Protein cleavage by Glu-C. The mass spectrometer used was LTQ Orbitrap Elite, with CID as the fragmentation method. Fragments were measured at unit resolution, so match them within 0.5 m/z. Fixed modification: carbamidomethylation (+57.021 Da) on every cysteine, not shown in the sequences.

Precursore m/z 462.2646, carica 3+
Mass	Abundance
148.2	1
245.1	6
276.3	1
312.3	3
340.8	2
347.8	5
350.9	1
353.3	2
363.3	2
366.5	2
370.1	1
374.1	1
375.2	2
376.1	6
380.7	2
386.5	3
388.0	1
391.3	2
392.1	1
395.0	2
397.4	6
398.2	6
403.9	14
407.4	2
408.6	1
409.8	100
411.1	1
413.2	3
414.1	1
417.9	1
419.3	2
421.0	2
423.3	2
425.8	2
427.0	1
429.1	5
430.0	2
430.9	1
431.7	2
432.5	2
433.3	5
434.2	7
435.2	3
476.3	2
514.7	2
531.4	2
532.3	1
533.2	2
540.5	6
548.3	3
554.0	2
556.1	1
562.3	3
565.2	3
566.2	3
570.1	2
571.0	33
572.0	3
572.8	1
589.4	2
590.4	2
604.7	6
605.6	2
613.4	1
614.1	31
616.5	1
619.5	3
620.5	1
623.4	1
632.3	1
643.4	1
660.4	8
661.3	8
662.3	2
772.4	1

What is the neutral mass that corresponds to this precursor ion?
First m/z − 1.00728, then × 3: 1383.772 Da.

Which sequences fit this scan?
SAPTKKPAAVASKE, 99%

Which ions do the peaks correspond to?
m/z 403.9: y12-H2O+++ or y12-NH3+++
m/z 409.8: y12+++
m/z 434.2: y4
m/z 435.2: y4 M+1
m/z 476.3: b10++
m/z 614.1: y12++
m/z 619.5: b13++

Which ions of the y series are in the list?
y4 and y12.